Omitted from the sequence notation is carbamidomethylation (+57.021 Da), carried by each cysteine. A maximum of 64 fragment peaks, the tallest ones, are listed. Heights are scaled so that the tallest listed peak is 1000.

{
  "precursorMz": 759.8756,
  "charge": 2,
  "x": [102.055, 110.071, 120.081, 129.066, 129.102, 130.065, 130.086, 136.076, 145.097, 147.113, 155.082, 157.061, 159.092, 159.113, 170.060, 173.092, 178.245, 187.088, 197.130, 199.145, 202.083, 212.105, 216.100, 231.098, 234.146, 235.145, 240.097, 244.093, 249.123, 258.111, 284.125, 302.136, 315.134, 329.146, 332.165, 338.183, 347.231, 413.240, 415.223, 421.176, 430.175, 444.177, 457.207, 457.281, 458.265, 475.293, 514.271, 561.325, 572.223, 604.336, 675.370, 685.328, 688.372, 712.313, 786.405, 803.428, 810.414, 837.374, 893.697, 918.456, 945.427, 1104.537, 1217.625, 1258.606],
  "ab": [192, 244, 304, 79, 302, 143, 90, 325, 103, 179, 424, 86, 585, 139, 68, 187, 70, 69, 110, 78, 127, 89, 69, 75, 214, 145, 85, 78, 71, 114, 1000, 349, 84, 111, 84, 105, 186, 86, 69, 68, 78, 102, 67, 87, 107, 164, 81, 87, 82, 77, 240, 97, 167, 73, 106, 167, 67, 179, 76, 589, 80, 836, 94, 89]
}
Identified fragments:
- y1 +K, 147.113
- y2 +S, 234.146
- y3 +L, 347.231
- y4 +Q, 475.293
- y5 +E, 604.336
- y6 +A, 675.370
- y7 +Q, 803.428
- y8 +D, 918.456
- y9 +W, 1104.537
- y10 +I, 1217.625
- b2 +AT, 173.092
- b3 +E, 302.136
- b4 +I, 415.223
- y1-H2O, 129.102
- y1-NH3, 130.086
- y4-H2O, 457.281
- y4-NH3, 458.265
- y7-NH3, 786.405
- b2-H2O, 155.082
- b3-H2O, 284.125
- a2, 145.097
- int(DQ-CO), 216.100
- int(TE), 231.098
- int(EQ-H2O), 240.097
- int(DQ), 244.093
- int(EQ), 258.111
- int(DQA), 315.134
- int(QAE), 329.146
- int(WDQ), 430.175
- int(DQAE), 444.177
- int(QAEQ), 457.207
- imm. E, 102.055
- imm. W, 159.092
Candidate: ATEIWDQAEQLSK [high]
PTMs: none; Calculated monoisotopic mass: 1517.7362 Da; Matched intensity: 67%; Cleavages seen: 11 of 12; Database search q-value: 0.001; From protein: AF4/FMR2 family member 4 (AFF4, Q9UHB7); Residues: 1106-1118; Observed mass: 1517.737 Da

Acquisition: Biological source: Homo sapiens. Sample details: strain: HEK293T; material: cells; treatment: insulin; dose: 100 nM; time: 30 min; extract: anti-FLAG immunoprecipitation. The protease here was trypsin. Run on Orbitrap Fusion Lumos. Fragment m/z values are singly charged equivalents where a charge could be assigned, and as recorded otherwise.